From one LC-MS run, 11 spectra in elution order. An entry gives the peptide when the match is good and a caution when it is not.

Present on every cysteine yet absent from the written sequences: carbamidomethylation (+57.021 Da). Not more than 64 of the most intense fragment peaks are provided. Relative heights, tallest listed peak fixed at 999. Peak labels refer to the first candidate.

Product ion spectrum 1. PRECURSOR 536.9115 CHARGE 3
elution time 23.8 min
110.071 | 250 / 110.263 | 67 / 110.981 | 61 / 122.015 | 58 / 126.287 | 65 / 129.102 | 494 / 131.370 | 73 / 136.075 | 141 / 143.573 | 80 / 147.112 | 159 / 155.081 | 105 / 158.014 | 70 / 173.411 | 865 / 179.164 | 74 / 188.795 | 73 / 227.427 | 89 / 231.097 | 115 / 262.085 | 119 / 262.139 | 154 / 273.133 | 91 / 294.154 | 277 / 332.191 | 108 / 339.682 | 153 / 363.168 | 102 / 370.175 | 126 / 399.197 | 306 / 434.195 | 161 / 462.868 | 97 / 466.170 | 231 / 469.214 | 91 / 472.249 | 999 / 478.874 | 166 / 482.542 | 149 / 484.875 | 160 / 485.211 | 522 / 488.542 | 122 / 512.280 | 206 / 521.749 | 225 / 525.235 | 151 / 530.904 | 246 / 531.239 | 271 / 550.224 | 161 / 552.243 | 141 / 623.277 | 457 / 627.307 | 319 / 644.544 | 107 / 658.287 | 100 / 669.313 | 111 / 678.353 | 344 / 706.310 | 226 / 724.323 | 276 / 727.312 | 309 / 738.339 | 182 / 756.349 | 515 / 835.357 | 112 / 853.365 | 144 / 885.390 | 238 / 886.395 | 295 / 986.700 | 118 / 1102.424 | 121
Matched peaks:
ion	m/z
y8-NH3^2+	485.211
y6	756.349
a2	129.102
b6	623.277
y5	627.307
y3	399.197
b3	294.154
b7	724.323
precursor-H2O^3+ iso1	531.239
imm. H	110.071
precursor-H2O^3+	530.904
y7	885.390
b7-H2O	706.310
y4	512.280
y6-H2O	738.339
y7-H2O^2+	434.195
y12^3+	484.875
y1	147.112
y2	262.139
b8	853.365
b5	552.243
int(TE)	231.097
b8-H2O	835.357
y11^2+	658.287
Interpretation: GVHEEATEEDIHDK, probability 0.99
PTMs: none
Calculated mass: 1607.7063 Da
Bond coverage: 11 of 13
From protein: RNA-binding protein 8A (RBM8A, Q9Y5S9)
Taxon: Homo sapiens
Residues the ladder does not order: G1-V2

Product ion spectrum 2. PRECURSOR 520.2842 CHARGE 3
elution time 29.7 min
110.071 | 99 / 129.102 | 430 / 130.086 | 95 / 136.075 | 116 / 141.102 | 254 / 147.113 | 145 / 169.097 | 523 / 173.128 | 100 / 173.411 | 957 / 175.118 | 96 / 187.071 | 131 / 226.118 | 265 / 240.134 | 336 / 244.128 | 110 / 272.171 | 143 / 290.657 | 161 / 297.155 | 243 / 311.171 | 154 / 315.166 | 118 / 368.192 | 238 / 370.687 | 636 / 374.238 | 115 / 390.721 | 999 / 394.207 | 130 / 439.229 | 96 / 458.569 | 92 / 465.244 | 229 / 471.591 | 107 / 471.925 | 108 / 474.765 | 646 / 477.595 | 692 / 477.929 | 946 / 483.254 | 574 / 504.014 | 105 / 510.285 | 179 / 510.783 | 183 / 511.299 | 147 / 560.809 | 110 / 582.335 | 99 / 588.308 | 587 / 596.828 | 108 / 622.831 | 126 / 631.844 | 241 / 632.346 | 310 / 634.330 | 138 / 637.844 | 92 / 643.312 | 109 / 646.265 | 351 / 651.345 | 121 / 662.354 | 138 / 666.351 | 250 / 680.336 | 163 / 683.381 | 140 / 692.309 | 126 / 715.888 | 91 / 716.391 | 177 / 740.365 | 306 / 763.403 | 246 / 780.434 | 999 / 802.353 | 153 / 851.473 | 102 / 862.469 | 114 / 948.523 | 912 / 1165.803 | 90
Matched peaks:
ion	m/z
y7^2+	390.721
y7	780.434
y15^3+ iso1	477.929
y9	948.523
y15^3+	477.595
y9^2+	474.765
int(PAAATA)	483.254
y1-H2O	129.102
int(APA)	240.134
y13^2+ iso1	632.346
b3	226.118
y6-NH3	666.351
y7-NH3	763.403
b4	297.155
y13^2+	631.844
b5	368.192
y10^2+ iso1	510.783
y10^2+	510.285
int(APAA)	311.171
y4	511.299
y1	147.113
y6	683.381
int(PTAHK(+27.99)A)	634.330
int(AAAT)	315.166
y3	374.238
int(AAT)	244.128
y11^2+	560.809
y8	851.473
imm. H	110.071
y5	582.335
b6	439.229
y1-NH3	130.086
y15^2+	715.888
Interpretation: GAPAAATAPAPTAHK(+27.99)AK, probability 0.85; another sequence or form, probability 0.15
PTMs: formylation on K15
Calculated mass: 1557.8263 Da
Bond coverage: 14 of 16
From protein: Histone H1.10 (H1-10, Q92522)
Taxon: Homo sapiens
Residues the ladder does not order: G1-A2, K15-A16

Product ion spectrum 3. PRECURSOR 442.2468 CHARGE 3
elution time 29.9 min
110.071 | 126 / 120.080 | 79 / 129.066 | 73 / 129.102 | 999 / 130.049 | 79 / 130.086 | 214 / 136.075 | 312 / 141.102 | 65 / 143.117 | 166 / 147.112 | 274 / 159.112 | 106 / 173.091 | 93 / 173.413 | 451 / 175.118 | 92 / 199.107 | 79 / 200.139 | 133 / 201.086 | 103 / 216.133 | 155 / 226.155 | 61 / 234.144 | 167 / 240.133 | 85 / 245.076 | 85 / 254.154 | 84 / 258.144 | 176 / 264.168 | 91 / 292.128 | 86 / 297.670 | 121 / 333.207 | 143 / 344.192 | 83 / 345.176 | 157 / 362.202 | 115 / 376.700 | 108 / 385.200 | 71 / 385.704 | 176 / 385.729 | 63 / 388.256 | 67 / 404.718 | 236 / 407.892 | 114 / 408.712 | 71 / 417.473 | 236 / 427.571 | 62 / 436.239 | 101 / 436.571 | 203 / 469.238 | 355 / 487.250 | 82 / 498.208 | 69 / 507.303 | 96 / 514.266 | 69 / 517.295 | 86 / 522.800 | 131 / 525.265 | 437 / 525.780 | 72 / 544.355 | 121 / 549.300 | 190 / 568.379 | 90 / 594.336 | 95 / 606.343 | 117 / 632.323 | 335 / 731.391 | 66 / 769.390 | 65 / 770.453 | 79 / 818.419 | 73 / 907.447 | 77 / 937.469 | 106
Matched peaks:
ion	m/z
y1-H2O	129.102
b8^2+	469.238
y5	632.323
y1	147.112
b7^2+	404.718
y1-NH3	130.086
precursor-NH3^3+	436.571
y9^2+	549.300
y2-NH3	258.144
a2	200.139
imm. H	110.071
b5^2+	297.670
b8	937.469
precursor-H2O^3+	436.239
b4	507.303
b5	594.336
y4	517.295
b4^2+	254.154
y7	818.419
b9^2+	525.780
y3	388.256
y6	731.391
Interpretation: NLK(+14.02)HSVDELQK, probability 0.85; another sequence or form, probability 0.15
PTMs: methylation on K3
Calculated mass: 1323.7147 Da
Bond coverage: 8 of 10
From protein: Shootin-1 (SHTN1, A0MZ66)
Taxon: Homo sapiens
Residues the ladder does not order: N1-L2, K3-H4

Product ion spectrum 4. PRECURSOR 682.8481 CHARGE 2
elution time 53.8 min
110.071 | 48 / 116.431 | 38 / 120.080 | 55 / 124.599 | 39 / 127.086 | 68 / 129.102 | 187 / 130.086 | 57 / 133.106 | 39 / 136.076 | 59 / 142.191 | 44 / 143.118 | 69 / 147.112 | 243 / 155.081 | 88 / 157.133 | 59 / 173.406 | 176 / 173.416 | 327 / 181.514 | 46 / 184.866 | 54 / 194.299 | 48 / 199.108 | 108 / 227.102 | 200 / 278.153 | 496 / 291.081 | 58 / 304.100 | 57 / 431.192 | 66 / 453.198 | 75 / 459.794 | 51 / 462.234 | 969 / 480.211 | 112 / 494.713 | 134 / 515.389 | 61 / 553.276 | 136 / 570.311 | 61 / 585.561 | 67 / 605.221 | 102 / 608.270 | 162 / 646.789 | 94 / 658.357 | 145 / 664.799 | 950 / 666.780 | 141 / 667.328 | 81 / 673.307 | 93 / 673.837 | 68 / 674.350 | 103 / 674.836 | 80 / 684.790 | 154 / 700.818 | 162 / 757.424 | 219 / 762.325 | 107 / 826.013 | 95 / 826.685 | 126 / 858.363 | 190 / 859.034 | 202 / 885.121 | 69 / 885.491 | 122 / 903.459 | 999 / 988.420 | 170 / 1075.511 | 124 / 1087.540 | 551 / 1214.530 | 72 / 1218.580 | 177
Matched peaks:
ion	m/z
y8	903.459
b4	462.234
b10	1087.540
y2	278.153
y1	147.112
b7	757.424
y1-H2O	129.102
b11	1218.580
y5	608.270
b6	658.357
y10	1075.511
y4	480.211
precursor-H2O^2+	673.837
y1-NH3	130.086
imm. F	120.080
Interpretation: K(+14.02)FGDPVVQSDMK, probability 0.90
PTMs: methylation on K1
Calculated mass: 1363.6806 Da
Bond coverage: 7 of 11
From protein: Heat shock 70 kDa protein 1A (HSPA1A, P0DMV8)
Taxon: Homo sapiens
Residues the ladder does not order: K1-F2, G3-D4, P5-V6, S9-D10

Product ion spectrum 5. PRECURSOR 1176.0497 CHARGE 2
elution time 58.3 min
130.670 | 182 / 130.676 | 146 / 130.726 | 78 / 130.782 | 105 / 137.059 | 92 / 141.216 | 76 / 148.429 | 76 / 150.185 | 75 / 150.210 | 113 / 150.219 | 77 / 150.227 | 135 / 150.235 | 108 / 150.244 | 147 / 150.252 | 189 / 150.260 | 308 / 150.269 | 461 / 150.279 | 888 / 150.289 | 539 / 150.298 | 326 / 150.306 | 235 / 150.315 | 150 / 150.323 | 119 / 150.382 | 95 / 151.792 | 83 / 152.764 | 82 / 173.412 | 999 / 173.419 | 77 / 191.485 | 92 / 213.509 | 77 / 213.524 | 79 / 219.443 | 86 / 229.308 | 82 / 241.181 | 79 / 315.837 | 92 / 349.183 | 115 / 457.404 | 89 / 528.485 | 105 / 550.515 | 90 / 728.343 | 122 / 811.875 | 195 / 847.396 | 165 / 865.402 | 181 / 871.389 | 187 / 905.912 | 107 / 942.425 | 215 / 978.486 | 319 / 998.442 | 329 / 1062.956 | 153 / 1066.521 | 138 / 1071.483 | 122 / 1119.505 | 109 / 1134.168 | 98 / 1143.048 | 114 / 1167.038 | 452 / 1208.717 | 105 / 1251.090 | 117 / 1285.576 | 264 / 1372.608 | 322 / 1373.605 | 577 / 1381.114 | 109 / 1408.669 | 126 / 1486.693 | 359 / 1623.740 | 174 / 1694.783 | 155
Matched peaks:
ion	m/z
y13	1373.605
precursor-H2O^2+	1167.038
y14	1486.693
y19^2+	998.442
b9	978.486
y9	942.425
y8	871.389
b8	865.402
y15	1623.740
b8-H2O	847.396
y16	1694.783
y20^2+	1062.956
b7	728.343
y10	1071.483
y3	349.183
y21^2+	1119.505
Interpretation: LLEGEDAHLSSQQ(+0.98)ASGQSYSSR, probability 0.80; another sequence or form, probability 0.20

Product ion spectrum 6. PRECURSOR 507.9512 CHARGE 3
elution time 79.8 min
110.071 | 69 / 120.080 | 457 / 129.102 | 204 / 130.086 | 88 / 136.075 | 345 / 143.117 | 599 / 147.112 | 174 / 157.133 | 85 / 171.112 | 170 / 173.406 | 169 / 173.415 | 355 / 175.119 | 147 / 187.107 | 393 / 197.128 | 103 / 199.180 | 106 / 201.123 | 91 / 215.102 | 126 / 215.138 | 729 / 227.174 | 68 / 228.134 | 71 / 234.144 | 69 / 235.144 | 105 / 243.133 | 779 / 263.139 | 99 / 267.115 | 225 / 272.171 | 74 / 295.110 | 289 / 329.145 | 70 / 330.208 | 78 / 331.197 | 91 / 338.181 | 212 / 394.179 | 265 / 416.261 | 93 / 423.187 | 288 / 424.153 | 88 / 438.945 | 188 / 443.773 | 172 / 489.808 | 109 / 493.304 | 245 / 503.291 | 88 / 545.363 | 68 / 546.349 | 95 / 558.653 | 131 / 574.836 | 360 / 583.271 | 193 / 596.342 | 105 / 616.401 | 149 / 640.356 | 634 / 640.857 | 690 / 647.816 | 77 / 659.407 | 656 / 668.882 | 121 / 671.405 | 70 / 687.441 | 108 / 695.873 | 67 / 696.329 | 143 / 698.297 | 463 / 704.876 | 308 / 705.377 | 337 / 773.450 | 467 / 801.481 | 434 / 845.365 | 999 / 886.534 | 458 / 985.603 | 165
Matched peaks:
ion	m/z
b2	243.133
a2	215.138
y11^2+ iso1	640.857
y6	659.407
y11^2+	640.356
y7	773.450
y8	886.534
y10^2+	574.836
imm. Y	136.075
y12^2+ iso1	705.377
y12^2+	704.876
int(MYV)	394.179
y9^2+	493.304
y1-H2O	129.102
y1	147.112
y8^2+	443.773
y9	985.603
int(EMY)	424.153
y1-NH3	130.086
y6^2+	330.208
y2	234.144
y12-H2O^2+	695.873
Interpretation: LEMYVLNPVK(+14.02)SSK, probability 0.85; another sequence or form, probability 0.15
PTMs: methylation on K10
Calculated mass: 1520.8273 Da
Bond coverage: 9 of 12
From protein: Microtubule-associated protein 1B (MAP1B, P46821)
Taxon: Homo sapiens
Residues the ladder does not order: P8-S11

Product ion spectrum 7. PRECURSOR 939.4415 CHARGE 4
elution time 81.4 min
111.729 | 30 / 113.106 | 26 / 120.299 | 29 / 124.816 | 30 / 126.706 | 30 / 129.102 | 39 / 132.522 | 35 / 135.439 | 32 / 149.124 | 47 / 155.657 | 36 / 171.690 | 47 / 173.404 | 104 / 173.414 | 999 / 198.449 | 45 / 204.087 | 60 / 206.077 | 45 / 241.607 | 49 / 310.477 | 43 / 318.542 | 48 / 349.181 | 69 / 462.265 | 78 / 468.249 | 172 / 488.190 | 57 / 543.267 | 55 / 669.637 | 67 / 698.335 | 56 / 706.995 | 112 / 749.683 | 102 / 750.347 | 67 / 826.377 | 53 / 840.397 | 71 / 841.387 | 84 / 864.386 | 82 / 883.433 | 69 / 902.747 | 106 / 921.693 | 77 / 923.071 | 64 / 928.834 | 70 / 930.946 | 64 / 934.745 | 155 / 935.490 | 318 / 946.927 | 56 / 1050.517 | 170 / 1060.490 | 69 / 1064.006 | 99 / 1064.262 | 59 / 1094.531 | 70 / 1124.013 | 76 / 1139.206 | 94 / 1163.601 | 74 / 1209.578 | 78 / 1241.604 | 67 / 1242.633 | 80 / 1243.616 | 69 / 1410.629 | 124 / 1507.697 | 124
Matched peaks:
ion	m/z
y8	935.490
y8^2+	468.249
y9	1050.517
y14	1507.697
b19^3+	706.995
b20^3+	749.683
b24^3+	864.386
y4	462.265
b20^2+	1124.013
y10	1163.601
b15^2+	840.397
y3	349.181
b5	543.267
Interpretation: HGGYKPSDEHKTDLNPDNLQGGDDLDPNYVLSSR with an M+1 precursor, probability 0.35; HGGYKPSDEHKTDLN(+0.98)PDNLQGGDDLDPNYVLSSR, probability 0.25; HGGYKPSDEHKTDLNPDN(+0.98)LQGGDDLDPNYVLSSR, probability 0.20; another sequence or form, probability 0.20

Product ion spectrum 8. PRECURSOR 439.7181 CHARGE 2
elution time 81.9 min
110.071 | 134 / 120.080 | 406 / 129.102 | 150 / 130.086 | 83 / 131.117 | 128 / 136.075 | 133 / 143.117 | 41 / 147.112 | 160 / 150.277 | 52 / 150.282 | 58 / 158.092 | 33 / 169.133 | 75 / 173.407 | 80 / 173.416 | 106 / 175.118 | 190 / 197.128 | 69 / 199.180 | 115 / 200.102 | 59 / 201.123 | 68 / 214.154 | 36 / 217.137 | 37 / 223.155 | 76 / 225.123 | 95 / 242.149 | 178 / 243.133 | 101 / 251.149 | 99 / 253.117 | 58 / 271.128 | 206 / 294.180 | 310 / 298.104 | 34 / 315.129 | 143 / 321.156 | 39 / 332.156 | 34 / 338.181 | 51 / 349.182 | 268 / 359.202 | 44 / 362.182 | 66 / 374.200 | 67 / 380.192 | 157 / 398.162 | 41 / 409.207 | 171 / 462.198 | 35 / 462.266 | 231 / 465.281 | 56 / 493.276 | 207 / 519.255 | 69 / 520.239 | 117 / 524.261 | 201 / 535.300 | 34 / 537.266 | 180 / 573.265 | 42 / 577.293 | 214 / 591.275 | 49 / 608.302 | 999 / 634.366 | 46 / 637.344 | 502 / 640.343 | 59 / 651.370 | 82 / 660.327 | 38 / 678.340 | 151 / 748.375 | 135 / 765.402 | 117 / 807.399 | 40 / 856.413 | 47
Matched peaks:
ion	m/z
y5	608.302
imm. F	120.080
y2	294.180
b2	271.128
y4	537.266
y3	409.207
y1	147.112
y1-H2O	129.102
int(AQD)	315.129
y4-NH3	520.239
a2	243.133
y1-NH3	130.086
y4-H2O	519.255
b2-H2O	253.117
y5-NH3	591.275
int(AQDF)	462.198
Interpretation: (+27.99)-EIAQDFK, probability 0.85; another sequence or form, probability 0.15
PTMs: formylation on the N-terminus
Calculated mass: 877.4181 Da
Bond coverage: 5 of 6
Residues the ladder does not order: E1-I2

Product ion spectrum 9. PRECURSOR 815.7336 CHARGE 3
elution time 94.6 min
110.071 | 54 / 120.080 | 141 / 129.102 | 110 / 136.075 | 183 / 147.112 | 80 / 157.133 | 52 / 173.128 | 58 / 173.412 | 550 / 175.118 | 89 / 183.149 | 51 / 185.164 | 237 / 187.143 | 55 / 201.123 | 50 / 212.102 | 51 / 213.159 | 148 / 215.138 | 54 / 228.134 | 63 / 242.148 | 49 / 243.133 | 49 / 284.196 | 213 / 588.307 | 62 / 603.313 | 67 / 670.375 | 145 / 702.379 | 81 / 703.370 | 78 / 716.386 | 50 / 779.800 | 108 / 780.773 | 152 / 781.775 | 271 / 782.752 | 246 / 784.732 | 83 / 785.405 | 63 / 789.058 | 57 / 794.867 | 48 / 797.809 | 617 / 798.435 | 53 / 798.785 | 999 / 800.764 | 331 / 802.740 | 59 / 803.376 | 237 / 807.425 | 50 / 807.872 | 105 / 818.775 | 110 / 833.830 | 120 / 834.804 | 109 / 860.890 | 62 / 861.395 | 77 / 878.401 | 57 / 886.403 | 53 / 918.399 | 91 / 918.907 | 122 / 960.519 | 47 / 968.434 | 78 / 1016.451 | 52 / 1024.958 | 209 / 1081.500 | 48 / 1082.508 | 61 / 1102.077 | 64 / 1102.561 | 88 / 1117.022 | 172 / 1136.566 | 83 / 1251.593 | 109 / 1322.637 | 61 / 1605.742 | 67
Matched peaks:
ion	m/z
y14^2+	803.376
a2	185.164
b3	284.196
y18^2+	1024.958
imm. Y	136.075
y20^2+	1117.022
b2	213.159
y16^2+ iso1	918.907
y10	1251.593
y16^2+	918.399
y1	175.118
y9	1136.566
y15^2+ iso1	861.395
y14	1605.742
y15^2+	860.890
y11	1322.637
y18-NH3^2+	1016.451
y19^2+	1081.500
y14-NH3^2+	794.867
Interpretation: VIAINVDDPDAAN(+0.98)YNDINDVKR, probability 0.85; another sequence or form, probability 0.15
PTMs: deamidation on N13
Calculated mass: 2444.1819 Da
Bond coverage: 10 of 21
From protein: Inorganic pyrophosphatase (PPA1, Q15181)
Taxon: Homo sapiens
Residues the ladder does not order: V1-I2, N5-V6, P9-A11, Y14-K21

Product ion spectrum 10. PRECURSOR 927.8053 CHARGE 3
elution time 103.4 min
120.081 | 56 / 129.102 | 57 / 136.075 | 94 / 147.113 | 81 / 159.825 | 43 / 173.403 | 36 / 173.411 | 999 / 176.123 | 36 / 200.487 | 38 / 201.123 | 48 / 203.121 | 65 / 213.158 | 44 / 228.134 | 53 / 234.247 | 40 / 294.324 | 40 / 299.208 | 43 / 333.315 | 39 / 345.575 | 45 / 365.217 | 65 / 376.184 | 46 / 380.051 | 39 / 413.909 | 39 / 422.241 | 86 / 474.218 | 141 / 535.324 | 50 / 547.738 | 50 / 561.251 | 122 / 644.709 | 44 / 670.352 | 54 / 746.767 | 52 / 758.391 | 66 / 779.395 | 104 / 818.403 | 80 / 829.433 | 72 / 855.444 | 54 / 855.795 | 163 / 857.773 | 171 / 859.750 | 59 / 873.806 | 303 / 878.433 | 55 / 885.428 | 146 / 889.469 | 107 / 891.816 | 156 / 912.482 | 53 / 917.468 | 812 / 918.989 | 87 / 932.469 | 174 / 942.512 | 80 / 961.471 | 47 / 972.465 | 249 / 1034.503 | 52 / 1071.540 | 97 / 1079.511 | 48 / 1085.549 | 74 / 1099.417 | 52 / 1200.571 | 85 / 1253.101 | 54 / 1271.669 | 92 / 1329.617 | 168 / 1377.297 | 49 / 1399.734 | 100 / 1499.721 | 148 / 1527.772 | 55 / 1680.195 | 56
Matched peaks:
ion	m/z
b9	917.468
y9	972.465
y18^2+	932.469
y12	1329.617
y14	1499.721
y8	885.428
y4	474.218
y5	561.251
a9	889.469
b11	1071.540
int(PGPLG)	422.241
y11	1200.571
y1	147.113
b8	818.403
y10	1085.549
int(PGPL)	365.217
y1-H2O	129.102
int(PGPLGI)	535.324
Interpretation: TTGTRETAVPGPLGIEDISPNLSPDDK with an M+1 precursor, probability 0.90
PTMs: none
Calculated mass: 2779.3876 Da
Bond coverage: 12 of 26
From protein: TP53-binding protein 1 (TP53BP1, Q12888)
Taxon: Homo sapiens
Residues the ladder does not order: T1-A8, P10-G11, P12-L13, G14-I15, P20-L22, P24-D26

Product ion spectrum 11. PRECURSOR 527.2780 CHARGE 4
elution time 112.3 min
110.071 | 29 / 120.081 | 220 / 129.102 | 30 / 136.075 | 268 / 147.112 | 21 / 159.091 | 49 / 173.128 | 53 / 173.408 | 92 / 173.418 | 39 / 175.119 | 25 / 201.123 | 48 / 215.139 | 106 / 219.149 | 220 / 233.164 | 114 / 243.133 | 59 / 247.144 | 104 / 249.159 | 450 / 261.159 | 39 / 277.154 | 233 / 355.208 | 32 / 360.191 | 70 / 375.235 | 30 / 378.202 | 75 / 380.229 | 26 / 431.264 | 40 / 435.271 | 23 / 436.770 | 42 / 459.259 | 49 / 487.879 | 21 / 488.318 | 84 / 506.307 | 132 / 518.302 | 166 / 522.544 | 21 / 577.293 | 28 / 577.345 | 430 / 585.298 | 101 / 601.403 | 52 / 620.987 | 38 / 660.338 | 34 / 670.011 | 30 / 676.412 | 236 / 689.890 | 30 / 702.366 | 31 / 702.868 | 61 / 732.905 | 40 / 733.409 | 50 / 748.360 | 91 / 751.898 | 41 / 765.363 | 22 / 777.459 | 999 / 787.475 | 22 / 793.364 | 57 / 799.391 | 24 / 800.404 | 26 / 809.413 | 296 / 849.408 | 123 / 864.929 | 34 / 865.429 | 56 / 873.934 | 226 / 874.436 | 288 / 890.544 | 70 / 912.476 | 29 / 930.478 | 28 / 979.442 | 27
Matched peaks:
ion	m/z
y14^2+	809.413
y15^2+ iso1	874.436
imm. Y	136.075
y15^2+	873.934
a2	219.149
imm. F	120.081
y7	849.408
b2	247.144
y5	585.298
y6	748.360
y15-NH3^2+	865.429
y2-NH3	201.123
y13^2+	751.898
y15-H2O^2+	864.929
y3	355.208
y12^2+	702.366
y1-H2O	129.102
imm. H	110.071
y16^2+	930.478
y14-H2O^2+	800.404
y1	147.112
Interpretation: VFLEN(+0.98)VIRDAVTYTEHAK, probability 0.98
PTMs: deamidation on N5
Calculated mass: 2105.0793 Da
Bond coverage: 10 of 17
From protein: Histone H4 (H4C1, P62805)
Taxon: Homo sapiens
Residues the ladder does not order: V1-F2, I7-V11, T14-E15, H16-A17

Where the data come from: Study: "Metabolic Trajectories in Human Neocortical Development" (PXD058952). This one is from Homo sapiens. Enzyme: trypsin. Instrument: Orbitrap Fusion, HCD.